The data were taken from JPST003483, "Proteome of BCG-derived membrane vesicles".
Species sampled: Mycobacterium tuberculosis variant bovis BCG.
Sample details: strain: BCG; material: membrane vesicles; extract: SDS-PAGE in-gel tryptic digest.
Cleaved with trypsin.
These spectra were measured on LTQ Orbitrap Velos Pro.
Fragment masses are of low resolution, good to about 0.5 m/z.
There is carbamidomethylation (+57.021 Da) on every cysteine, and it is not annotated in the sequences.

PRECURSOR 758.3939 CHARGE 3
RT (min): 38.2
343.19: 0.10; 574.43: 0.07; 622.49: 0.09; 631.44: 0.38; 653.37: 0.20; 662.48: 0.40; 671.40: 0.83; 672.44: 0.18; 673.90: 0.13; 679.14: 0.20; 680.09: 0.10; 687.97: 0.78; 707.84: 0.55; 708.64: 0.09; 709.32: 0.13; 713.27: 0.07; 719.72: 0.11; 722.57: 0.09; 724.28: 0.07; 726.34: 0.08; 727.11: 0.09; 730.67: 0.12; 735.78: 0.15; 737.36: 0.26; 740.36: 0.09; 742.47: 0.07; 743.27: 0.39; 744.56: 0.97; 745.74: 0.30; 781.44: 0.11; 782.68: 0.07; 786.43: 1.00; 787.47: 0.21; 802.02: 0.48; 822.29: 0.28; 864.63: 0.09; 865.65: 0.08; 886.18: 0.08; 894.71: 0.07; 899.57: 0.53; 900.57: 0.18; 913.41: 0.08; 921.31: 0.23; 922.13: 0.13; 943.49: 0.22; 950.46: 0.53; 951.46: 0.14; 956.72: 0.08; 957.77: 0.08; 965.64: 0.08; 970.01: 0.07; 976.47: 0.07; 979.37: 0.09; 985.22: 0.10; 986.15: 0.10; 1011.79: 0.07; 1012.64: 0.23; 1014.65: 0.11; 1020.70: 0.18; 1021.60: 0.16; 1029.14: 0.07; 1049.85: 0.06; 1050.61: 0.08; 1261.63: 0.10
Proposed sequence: DHGNWVIGAPDVLLDPASVAAR (near certain, 99%)
Mods: none
Theoretical neutral mass: 2272.1600 Da
Precursor error: -0.1 ppm
Explained intensity: 61%
Bond coverage: 11 of 21
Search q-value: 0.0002
Source protein: Calcium-transporting ATPase CtpE (ctpE, P9WPT1)
Species: Mycobacterium tuberculosis
Precursor neutral mass: 2272.160 Da
Order taken from the database: D1-V6, G8-A9, P10-V12, S18-V19, A21-R22
Explained peaks: 574.43 y6 | 622.49 b12-H2O++ | 631.44 b12++ | 653.37 y7-H2O or y13-H2O++ | 662.48 y13++ | 671.40 y7 | 672.44 y7 iso1 | 687.97 b13++ | 709.32 b6 | 726.34 y15++ | 744.56 b14++ | 786.43 y8 | 787.47 y8 iso1 | 802.02 b15++ | 822.29 b7 | 886.18 b17++ | 899.57 y9 | 900.57 y9 iso1 | 950.46 b9 | 951.46 b9 iso1 | 970.01 b19-H2O++ | 979.37 b19++ | 1012.64 y10 | 1014.65 b20++ | 1261.63 b12